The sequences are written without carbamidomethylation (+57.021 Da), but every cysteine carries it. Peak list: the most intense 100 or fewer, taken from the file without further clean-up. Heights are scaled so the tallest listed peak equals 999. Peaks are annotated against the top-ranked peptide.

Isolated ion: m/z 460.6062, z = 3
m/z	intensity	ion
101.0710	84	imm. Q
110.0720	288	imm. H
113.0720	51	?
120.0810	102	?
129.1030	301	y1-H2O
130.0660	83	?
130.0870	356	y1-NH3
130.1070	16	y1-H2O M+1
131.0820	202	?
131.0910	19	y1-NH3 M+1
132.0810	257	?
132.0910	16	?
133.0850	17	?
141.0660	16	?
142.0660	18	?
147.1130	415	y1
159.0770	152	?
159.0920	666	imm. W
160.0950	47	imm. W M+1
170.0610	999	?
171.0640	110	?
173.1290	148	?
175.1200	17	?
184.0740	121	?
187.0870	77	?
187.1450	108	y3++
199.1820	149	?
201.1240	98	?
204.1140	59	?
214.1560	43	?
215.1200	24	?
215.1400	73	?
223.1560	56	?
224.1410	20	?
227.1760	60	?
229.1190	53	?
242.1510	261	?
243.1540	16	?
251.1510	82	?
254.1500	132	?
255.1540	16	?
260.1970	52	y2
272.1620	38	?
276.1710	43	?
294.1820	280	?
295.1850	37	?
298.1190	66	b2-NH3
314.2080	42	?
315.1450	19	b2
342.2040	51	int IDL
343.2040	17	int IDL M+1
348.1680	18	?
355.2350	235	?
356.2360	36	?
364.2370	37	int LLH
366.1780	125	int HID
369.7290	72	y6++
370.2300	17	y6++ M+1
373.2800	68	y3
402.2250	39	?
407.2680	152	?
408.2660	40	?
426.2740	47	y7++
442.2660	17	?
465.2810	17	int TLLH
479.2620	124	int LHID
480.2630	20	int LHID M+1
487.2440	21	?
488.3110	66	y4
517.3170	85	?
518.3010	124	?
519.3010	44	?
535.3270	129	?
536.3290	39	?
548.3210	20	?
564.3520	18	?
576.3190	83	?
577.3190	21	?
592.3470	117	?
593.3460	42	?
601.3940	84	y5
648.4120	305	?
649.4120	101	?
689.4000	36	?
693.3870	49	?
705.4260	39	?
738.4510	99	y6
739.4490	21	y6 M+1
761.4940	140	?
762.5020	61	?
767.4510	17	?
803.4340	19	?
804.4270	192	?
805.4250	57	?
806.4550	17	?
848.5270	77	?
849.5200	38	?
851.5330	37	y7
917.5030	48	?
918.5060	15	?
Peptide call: WQTLLHIDLIK (almost certain)
PTMs: none; Mass error: -0.4 ppm; Bond coverage: 8 of 10; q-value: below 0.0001; Protein: WD repeat containing protein 36 (NCU07011, Q7S8D5); Neutral mass: 1378.797 Da

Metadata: Sample origin: Neurospora crassa. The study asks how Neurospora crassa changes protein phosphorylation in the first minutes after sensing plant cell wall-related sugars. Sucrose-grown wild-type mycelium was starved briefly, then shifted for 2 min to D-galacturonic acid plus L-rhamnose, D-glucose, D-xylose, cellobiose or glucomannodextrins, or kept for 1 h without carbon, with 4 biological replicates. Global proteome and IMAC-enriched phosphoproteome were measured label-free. Sample details: strain: FGSC 2489; genotype: wild type; medium: Vogel's salts, pre-grown on 2% sucrose; treatment: D-xylose; dose: 2 mM; time: 2 minute. The proteins underwent trypsin digestion. The instrument in this experiment was Q Exactive.